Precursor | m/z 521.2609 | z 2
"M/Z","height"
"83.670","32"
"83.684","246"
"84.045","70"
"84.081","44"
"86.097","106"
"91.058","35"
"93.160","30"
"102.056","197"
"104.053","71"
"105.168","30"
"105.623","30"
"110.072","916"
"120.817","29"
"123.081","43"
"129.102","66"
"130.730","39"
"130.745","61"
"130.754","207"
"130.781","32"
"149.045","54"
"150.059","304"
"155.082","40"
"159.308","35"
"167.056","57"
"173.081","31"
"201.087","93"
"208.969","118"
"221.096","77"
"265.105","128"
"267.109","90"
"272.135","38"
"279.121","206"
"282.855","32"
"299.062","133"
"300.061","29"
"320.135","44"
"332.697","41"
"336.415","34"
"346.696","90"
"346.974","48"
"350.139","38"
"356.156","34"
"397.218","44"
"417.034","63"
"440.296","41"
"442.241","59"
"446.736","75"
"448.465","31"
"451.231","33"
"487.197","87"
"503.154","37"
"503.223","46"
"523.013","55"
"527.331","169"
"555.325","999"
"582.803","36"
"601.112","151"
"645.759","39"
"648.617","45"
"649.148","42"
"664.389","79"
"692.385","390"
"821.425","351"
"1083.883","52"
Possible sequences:
1) DRVAIHEAM | 99%
Chemical formula: C43H72N14O14S
Intensity explained: 62%
Organism: Homo sapiens
Fragment ions: 150.059 y1 +M, 221.096 y2 +A, 350.139 y3 +E, 487.197 y4 +H, 272.135 b2 +DR, 442.241 b4 +VA, 555.325 b5 +I, 692.385 b6 +H, 346.696 b6 2+, 821.425 b7 +E, 446.736 b8 2+ +A, 527.331 a5, 664.389 a6, 201.087 internal-EA, 267.109 internal-HE, 440.296 internal-RVAI, 451.231 internal-AIHE, 84.045 imm(E-H2O), 86.097 imm(L/I), 102.056 imm(E), 104.053 imm(M), 110.072 imm(H)

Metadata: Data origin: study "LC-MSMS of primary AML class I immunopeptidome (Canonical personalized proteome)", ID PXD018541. Derived from Homo sapiens. The sample: material: leukemic blasts; clinical group: acute myeloid leukemia; extract: MHC class I peptides. No protease was added before measurement. The instrument was Q Exactive HF.